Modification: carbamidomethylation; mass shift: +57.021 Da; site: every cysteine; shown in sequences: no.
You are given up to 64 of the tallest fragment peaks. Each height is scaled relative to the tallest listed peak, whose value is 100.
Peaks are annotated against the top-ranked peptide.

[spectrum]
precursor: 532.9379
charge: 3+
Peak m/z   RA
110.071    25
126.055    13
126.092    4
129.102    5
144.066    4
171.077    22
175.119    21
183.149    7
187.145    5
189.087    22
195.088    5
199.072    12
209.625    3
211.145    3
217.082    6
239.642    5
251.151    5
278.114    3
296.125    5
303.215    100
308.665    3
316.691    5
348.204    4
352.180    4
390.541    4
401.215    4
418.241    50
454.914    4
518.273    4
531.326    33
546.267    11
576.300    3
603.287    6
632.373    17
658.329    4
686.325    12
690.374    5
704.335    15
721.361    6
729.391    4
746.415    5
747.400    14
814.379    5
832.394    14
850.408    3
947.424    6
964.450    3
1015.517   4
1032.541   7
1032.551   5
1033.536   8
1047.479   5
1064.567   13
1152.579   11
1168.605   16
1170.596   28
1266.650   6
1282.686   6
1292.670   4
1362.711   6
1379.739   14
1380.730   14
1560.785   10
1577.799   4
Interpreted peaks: {"175.12": "y1 +R", "303.22": "y2 +K", "418.24": "y3 +N(+0.98)", "209.63": "y3(2+)", "531.33": "y4 +I", "632.37": "y5 +T", "316.69": "y5(2+)", "747.40": "y6 +N(+0.98)", "1033.54": "y9 +GTQ", "1170.60": "y10 +H", "1380.73": "y12 +PL", "217.08": "b2 +ES", "850.41": "b8", "401.22": "y3-NH3", "729.39": "y6-H2O", "1015.52": "y9-H2O", "1152.58": "y10-H2O", "1266.65": "y11-NH3", "1362.71": "y12-H2O", "199.07": "b2-H2O", "296.13": "b3-H2O", "546.27": "b5-H2O", "603.29": "b6-H2O", "704.34": "b7-H2O", "832.39": "b8-H2O", "947.42": "b9-H2O", "189.09": "a2", "183.15": "internal PL-CO", "195.09": "internal HG", "211.15": "internal PL", "251.15": "internal LH", "348.20": "internal PLH", "110.07": "immonium H"}
Proposed peptide: ESPLHGTQN(+0.98)TIN(+0.98)KR
ID confidence: good
Could also be: ESPLHGTQNTIN(+0.98)KR with an M+1 precursor - speculative
The extra dalton could be deamidation or an isotope peak.
Elemental formula: C66H109N21O25
Precursor mass error: +1.0 ppm
Bonds covered: 9 of 13
Source protein: Avidin (AVD, P02701)
Observed mass: 1595.792 Da
Order not fixed by the main ion series: E1-S2, P3-L4, G6-Q8

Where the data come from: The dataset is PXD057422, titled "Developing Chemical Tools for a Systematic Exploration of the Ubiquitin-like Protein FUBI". The specimen is from Homo sapiens. Sample details: strain: HEK293T; material: cell lysate pulldown; extract: neutravidin affinity pulldown. The sample was digested using trypsin. These spectra were measured on Orbitrap Exploris 480. Fragments with a clear isotope pattern were recalculated as singly charged ions.